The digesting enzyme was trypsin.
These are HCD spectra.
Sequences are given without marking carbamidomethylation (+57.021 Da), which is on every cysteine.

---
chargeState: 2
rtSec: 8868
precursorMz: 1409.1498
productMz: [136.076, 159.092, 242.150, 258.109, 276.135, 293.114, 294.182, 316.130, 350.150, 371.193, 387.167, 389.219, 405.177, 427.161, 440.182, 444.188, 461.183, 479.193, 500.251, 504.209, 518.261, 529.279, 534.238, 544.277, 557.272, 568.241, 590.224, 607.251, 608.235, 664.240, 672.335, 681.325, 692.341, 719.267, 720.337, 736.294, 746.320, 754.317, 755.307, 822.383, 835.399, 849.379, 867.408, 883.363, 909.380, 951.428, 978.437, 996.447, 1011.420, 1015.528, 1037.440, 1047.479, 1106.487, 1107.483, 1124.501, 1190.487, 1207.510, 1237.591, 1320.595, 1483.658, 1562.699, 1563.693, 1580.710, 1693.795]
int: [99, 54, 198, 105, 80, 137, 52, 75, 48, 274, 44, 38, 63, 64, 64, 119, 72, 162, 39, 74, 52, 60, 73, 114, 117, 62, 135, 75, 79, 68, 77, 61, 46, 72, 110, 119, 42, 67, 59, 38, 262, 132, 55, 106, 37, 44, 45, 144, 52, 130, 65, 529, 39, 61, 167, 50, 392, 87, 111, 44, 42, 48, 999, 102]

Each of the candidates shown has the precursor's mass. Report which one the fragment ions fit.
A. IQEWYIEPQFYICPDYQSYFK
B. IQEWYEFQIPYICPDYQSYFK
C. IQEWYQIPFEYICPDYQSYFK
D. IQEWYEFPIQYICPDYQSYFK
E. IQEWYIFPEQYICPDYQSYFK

IQEWYEFQIPYICPDYQSYFK, listed as B. Matched b and y ions: 12 for A, 18 for B, 12 for C, 14 for D and 12 for E.

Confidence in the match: secure
Fragment annotation: y2+ (294.18), y4+ (544.28), y5+ (672.34), y6+ (835.40), y8+ (1047.48), y9+ (1207.51), y10+ (1320.60), y11+ (1483.66), y12+ (1580.71), y13+ (1693.80), b2+ (242.15), b3+ (371.19), b4+ (557.27), b5+ (720.34), b6+ (849.38), b7+ (996.45), b8+ (1124.50), b9+ (1237.59), y9-NH3+ (1190.49), y12-H2O+ (1562.70), y12-NH3+ (1563.69), b7-H2O+ (978.44), b8-H2O+ (1106.49), b8-NH3+ (1107.48), a4+ (529.28), a5+ (692.34), internal-QE (258.11), internal-FQ (276.14), internal-YE (293.11), internal-EW (316.13), internal-WY (350.15), internal-EFQ-H2O (387.17), internal-FQI (389.22), internal-EFQ (405.18), internal-YEF (440.18), internal-QEW (444.19), internal-EWY-H2O (461.18), internal-EWY (479.19), internal-PDYQ (504.21), internal-EFQI (518.26), internal-PYIC (534.24), internal-YEFQ (568.24), internal-QEWY (607.25), internal-EWYE (608.24), internal-PYICPD (746.32), immonium Y (136.08), immonium W (159.09)